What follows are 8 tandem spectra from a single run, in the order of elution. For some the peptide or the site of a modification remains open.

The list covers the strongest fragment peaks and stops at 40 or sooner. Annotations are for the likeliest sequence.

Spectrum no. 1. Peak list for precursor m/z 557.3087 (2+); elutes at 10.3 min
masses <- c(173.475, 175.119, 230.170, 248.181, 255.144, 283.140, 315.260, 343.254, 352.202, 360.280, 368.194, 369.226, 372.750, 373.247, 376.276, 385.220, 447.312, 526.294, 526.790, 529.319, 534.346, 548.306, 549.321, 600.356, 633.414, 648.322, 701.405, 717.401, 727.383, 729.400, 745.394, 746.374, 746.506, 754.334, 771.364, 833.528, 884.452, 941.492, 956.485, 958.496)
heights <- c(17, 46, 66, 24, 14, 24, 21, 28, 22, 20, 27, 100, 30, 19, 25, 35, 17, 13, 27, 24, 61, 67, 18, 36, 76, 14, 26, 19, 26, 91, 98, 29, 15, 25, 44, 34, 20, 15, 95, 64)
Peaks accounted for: 175.119 -> y1; 230.170 -> cleaved tag; 255.144 -> y2-NH3; 315.260 -> a1; 343.254 -> b1; 368.194 -> y3-NH3; 385.220 -> y3; 529.319 -> b3; 548.306 -> p-H2O^2+; 600.356 -> b4; 701.405 -> a5; 729.400 -> b5; 754.334 -> y7-NH3; 771.364 -> y7
Best candidate: [TMT6plex]-IGEAEP[Oxidation]PR
Confidence: possible
Could also be: [TMT6plex]-IGEAEPP[Oxidation]R [unlikely]
The peaks do not settle the modification site.

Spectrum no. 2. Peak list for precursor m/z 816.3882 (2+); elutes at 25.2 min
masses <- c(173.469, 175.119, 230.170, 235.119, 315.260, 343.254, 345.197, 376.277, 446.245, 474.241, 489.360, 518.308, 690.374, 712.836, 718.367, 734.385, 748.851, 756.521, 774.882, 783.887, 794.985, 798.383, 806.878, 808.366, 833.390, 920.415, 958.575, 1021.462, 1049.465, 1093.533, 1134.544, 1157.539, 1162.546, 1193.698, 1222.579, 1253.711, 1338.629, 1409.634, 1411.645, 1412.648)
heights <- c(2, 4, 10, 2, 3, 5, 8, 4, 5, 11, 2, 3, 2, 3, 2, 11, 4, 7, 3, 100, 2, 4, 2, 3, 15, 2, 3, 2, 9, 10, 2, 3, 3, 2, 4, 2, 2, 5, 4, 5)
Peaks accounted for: 175.119 -> y1; 230.170 -> cleaved tag; 345.197 -> b1; 446.245 -> a2; 474.241 -> b2; 518.308 -> y4-CH4SO; 718.367 -> b4; 734.385 -> y6-CH4SO; 783.887 -> p-CH4SO^2+; 798.383 -> y6; 806.878 -> p-H2O^2+; 833.390 -> b5; 920.415 -> b6; 1049.465 -> b7; 1093.533 -> y9-CH4SO; 1157.539 -> y9; 1162.546 -> b8; 1222.579 -> y10-CH4SO
Best candidate: [TMT6plex]-DEPFDSELM[Oxidation]FR with an M+1 precursor
Confidence: confident
Intensity explained: 75%; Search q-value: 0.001; Organism: Chlamydomonas reinhardtii

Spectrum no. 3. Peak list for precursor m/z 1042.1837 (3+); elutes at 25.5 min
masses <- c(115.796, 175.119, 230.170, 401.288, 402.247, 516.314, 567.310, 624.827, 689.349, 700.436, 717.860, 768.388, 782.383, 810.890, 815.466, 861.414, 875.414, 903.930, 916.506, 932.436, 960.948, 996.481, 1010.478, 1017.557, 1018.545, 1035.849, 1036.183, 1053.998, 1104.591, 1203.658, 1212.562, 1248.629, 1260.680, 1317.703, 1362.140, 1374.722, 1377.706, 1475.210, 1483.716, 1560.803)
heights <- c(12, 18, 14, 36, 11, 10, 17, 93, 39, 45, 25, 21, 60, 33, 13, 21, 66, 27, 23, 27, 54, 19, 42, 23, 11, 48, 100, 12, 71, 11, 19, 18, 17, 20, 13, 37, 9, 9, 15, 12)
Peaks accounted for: 175.119 -> y1; 230.170 -> cleaved tag; 401.288 -> y3; 516.314 -> y4; 567.310 -> b6^2+; 624.827 -> b7^2+; 689.349 -> b8^2+; 700.436 -> y6; 717.860 -> b9^2+; 782.383 -> b10^2+; 810.890 -> b11^2+; 815.466 -> y7; 875.414 -> b12^2+; 903.930 -> b13^2+; 916.506 -> y8; 932.436 -> b14^2+; 960.948 -> b15^2+; 1010.478 -> b16^2+; 1017.557 -> y9; 1035.849 -> p-H2O^3+; 1036.183 -> p-NH3^3+; 1053.998 -> b17^2+; 1104.591 -> y10; 1203.658 -> y11; 1212.562 -> b20^2+; 1260.680 -> y12; 1317.703 -> y13; 1362.140 -> b23^2+; 1374.722 -> y14; 1377.706 -> b8; 1475.210 -> b25^2+; 1560.803 -> y16
Best candidate: [TMT6plex]-SK[TMT6plex]ESNEDEGEGEGGGVSTTDALDLLR with an M+1 precursor
Confidence: confident
Intensity explained: 89%; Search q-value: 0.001; Organism: Chlamydomonas reinhardtii

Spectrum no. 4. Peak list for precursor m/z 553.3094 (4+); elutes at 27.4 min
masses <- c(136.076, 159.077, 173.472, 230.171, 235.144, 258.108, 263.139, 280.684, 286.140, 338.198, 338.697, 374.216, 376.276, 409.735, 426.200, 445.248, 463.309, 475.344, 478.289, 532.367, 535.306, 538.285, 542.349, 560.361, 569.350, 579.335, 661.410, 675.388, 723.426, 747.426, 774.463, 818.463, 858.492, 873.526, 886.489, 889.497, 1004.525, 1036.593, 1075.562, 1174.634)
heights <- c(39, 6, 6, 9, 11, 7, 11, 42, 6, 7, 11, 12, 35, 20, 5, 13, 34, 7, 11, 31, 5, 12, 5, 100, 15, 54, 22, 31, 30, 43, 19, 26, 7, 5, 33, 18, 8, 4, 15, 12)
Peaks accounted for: 136.076 -> imm. Y; 230.171 -> cleaved tag; 235.144 -> int(VY-CO); 258.108 -> int(AAN[Deamidated]); 263.139 -> int(VY); 280.684 -> y3^2+; 286.140 -> int(N[Deamidated]AV); 338.198 -> y4^2+; 376.276 -> y1; 426.200 -> int(PAAAN[Deamidated]); 463.309 -> y2; 478.289 -> b2; 542.349 -> y3-H2O; 560.361 -> y3; 579.335 -> b3; 675.388 -> y4; 747.426 -> b5; 774.463 -> y5; 818.463 -> b6; 873.526 -> y6; 889.497 -> b7; 1004.525 -> b8; 1036.593 -> y7; 1075.562 -> b9; 1174.634 -> b10
Best candidate: [TMT6plex]-TFTPAAAN[Deamidated]AVYVVDPSK[TMT6plex]
Confidence: confident
Error: +2.2 ppm; Intensity explained: 71%; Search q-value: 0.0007

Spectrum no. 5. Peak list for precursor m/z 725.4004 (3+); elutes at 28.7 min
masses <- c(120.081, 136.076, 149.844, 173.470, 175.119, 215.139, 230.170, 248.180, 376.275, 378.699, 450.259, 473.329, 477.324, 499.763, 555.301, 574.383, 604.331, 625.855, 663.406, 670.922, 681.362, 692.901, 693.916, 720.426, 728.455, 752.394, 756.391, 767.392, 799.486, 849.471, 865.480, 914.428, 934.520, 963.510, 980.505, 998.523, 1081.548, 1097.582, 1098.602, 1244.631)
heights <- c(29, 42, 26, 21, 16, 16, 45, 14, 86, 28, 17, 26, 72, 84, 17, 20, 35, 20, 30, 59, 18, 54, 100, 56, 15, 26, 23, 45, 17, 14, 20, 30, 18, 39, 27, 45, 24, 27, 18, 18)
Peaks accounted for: 230.170 -> cleaved tag; 376.275 -> y1; 378.699 -> b4^2+; 477.324 -> y2; 499.763 -> b6^2+; 663.406 -> y3; 720.426 -> y4; 756.391 -> b4; 849.471 -> y5; 934.520 -> b6-CH4SO; 963.510 -> y6; 980.505 -> b6-H2O; 998.523 -> b6; 1097.582 -> b7
Best candidate: [TMT6plex]-HM[Oxidation]EIIEVINEGWTK[TMT6plex] with an M+1 precursor
Confidence: confident
Intensity explained: 44%; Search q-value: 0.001; Organism: Chlamydomonas reinhardtii

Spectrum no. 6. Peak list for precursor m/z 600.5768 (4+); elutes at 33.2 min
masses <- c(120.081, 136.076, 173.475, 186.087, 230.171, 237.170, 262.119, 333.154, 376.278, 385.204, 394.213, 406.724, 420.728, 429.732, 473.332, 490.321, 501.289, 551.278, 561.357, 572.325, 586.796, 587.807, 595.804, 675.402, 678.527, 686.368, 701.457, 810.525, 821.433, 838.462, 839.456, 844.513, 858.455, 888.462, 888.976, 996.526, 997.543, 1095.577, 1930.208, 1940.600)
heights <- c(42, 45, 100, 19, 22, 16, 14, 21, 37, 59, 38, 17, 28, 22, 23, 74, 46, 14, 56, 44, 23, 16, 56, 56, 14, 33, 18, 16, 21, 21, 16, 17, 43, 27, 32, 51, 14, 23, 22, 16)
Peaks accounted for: 120.081 -> imm. F; 136.076 -> imm. Y; 186.087 -> int(AN); 230.171 -> cleaved tag; 262.119 -> int(FN); 333.154 -> int(AFN); 376.278 -> y1; 490.321 -> y2; 501.289 -> b3; 561.357 -> y3; 572.325 -> b4; 675.402 -> y4; 686.368 -> b5; 821.433 -> y5-NH3; 838.462 -> y5; 858.455 -> b7; 996.526 -> y7
Best candidate: [TMT6plex]-EAAANTAFNAIVSAYNANK[TMT6plex] with an M+1 precursor
Confidence: confident
Intensity explained: 51%; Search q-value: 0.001; Organism: Chlamydomonas reinhardtii

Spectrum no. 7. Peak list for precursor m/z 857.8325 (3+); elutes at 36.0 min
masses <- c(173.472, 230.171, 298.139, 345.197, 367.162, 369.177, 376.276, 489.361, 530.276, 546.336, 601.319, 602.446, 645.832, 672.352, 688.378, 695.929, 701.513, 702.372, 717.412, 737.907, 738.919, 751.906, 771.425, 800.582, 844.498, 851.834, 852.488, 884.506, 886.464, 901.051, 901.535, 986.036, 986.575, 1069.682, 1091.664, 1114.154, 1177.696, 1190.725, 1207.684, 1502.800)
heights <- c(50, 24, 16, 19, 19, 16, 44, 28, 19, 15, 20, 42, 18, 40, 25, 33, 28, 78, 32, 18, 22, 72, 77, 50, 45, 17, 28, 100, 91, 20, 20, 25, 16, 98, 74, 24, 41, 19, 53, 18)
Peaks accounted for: none made
Best candidate: no reliable match

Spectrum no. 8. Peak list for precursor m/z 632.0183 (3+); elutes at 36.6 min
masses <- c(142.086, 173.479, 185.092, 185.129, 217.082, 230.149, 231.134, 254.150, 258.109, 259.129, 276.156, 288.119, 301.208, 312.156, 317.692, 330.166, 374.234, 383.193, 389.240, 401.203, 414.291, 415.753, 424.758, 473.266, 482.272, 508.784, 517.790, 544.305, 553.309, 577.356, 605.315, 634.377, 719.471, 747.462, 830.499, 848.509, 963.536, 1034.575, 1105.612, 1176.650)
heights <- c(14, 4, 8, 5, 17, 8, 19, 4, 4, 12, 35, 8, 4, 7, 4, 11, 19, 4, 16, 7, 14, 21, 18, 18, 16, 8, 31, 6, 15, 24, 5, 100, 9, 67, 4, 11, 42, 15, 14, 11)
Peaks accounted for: 301.208 -> b1; 312.156 -> int(ITD-H2O); 330.166 -> int(ITD); 414.291 -> b2; 634.377 -> b4; 719.471 -> a5; 747.462 -> b5; 830.499 -> b6-H2O; 848.509 -> b6; 963.536 -> b7; 1176.650 -> b9
Best candidate: [TMT6plex]-ALGYITDNVPFAVQR with an M+1 precursor
Confidence: probable
Intensity explained: 43%; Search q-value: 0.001; Organism: Chlamydomonas reinhardtii

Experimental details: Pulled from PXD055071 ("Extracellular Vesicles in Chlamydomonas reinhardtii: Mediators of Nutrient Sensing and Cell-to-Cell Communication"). The sample was obtained from Chlamydomonas reinhardtii. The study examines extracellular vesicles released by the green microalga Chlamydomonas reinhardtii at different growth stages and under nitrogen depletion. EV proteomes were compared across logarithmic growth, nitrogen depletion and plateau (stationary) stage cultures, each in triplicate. Experimental condition: material: extracellular vesicles from culture medium. The proteins were cleaved with trypsin. Acquisition details: instrument Orbitrap Fusion, fragmentation HCD.